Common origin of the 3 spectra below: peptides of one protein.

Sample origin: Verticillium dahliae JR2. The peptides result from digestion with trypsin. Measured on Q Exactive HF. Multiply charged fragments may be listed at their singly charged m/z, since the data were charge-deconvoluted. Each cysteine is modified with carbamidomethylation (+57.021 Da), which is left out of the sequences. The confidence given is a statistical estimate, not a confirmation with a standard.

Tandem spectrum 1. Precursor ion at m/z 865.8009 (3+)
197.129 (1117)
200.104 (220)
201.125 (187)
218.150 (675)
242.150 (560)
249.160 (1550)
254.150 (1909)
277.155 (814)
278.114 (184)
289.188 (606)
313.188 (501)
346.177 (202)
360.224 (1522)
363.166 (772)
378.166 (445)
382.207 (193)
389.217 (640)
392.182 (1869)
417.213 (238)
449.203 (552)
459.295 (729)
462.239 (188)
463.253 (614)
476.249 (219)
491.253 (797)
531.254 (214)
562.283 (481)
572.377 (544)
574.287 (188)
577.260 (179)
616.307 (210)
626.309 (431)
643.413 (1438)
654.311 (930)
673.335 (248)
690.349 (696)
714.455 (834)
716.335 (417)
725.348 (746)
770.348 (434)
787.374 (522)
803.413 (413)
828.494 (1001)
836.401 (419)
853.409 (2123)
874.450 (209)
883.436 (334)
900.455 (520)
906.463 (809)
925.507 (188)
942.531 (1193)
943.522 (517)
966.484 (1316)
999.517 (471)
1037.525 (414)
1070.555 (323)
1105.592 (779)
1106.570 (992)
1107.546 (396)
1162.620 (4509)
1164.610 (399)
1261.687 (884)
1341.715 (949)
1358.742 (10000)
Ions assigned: y(2) 218.150 | y(3) 289.188 | y(4) 360.224 | y(5) 459.295 | y(6) 572.377 | y(7) 643.413 | y(8) 714.455 | y(9) 828.494 | y(10) 942.531 | y(11) 1105.592 | y(12) 1162.620 | y(13) 1261.687 | y(14) 1358.742 | b(2) 277.155 | b(3) 392.182 | b(4) 491.253 | b(5) 654.311 | b(6) 725.348 | b(7) 853.409 | b(8) 966.484 | b(9) 1037.525 | y(2)-NH3 201.125 | y(10)-NH3 925.507 | y(10)-NH3++ 463.253 | y(14)-NH3 1341.715 | b(10)-NH3 1107.546 | a(2) 249.160 | internal-PV 197.129 | internal-AQ 200.104 | internal-QI 242.150 | internal-PVG 254.150 | internal-YN 278.114 | internal-AQI 313.188 | internal-YAQ 363.166 | internal-DVY 378.166 | internal-PVGY 417.213 | internal-DVYA 449.203 | internal-YAQI 476.249 | internal-PVGYN 531.254
Plausible peptides:
- YLDVYAQIASIPVGYNNAALVAAAK	0.99

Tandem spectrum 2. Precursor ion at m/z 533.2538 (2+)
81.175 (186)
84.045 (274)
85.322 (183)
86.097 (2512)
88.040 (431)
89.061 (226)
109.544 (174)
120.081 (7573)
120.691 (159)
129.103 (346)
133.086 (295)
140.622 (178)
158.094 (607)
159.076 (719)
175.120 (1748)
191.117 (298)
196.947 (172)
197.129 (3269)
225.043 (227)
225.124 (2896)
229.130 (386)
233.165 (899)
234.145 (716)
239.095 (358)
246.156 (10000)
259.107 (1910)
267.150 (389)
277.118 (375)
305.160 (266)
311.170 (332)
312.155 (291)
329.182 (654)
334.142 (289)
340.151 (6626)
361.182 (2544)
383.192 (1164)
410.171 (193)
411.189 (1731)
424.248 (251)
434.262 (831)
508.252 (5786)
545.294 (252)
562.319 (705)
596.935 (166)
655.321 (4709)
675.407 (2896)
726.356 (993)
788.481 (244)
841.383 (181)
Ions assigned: y(1) 175.120 | y(2) 246.156 | y(3) 361.182 | y(4) 508.252 | y(5) 655.321 | y(6) 726.356 | y(7) 841.383 | b(2) 225.124 | b(3) 340.151 | b(4) 411.189 | y(1)-NH3 158.094 | y(2)-NH3 229.130 | a(1) 84.045 | a(2) 197.129 | a(3) 312.155 | a(4) 383.192 | internal-DAF 334.142 | internal-FFD 410.171 | immonium L/I 86.097 | immonium D 88.040 | immonium F 120.081
Plausible peptides:
- (-17.03)-QLDAFFDAR	0.99

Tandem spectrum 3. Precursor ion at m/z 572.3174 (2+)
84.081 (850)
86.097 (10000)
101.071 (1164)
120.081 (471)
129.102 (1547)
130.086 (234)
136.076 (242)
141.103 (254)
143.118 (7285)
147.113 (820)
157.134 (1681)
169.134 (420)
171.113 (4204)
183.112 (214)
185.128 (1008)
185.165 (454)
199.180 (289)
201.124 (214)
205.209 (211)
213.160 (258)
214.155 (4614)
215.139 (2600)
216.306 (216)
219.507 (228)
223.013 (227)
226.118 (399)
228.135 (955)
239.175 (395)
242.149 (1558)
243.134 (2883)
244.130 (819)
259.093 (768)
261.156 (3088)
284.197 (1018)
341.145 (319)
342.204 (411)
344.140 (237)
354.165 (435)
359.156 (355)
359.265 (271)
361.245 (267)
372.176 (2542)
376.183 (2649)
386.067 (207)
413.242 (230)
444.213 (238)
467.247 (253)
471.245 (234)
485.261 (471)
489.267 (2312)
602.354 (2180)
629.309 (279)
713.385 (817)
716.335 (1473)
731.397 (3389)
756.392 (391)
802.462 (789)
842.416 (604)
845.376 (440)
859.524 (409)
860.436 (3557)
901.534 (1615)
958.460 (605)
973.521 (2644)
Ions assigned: y(1) 147.113 | y(2) 261.156 | y(3) 376.183 | y(4) 489.267 | y(5) 602.354 | y(6) 731.397 | y(7) 860.436 | y(8) 973.521 | b(2) 171.113 | b(3) 284.197 | b(4) 413.242 | y(1)-H2O 129.102 | y(1)-NH3 130.086 | y(2)-NH3 244.130 | y(3)-NH3 359.156 | y(6)-H2O 713.385 | a(2) 143.118 | internal-VI-CO 185.165 | internal-VI 213.160 | internal-IE-CO 215.139 | internal-IE 243.134 | internal-EE 259.093 | internal-VIE 342.204 | internal-IEE-H2O 354.165 | internal-IEE 372.176 | internal-VIEE 471.245 | internal-IEEI 485.261 | immonium K-NH3 84.081 | immonium L/I 86.097
Plausible peptides:
- AVIEEILDNK	0.99

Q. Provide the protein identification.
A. 4-aminobutyrate aminotransferase (BJF96_g9582, A0A2J8CPC2).

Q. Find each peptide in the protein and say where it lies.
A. QLDAFFDAR (24-32), YLDVYAQIASIPVGYNNAALVAAAK (56-80), AVIEEILDNK (356-365).

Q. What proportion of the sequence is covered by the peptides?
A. The protein has 460 residues and they cover 44 of them (10%).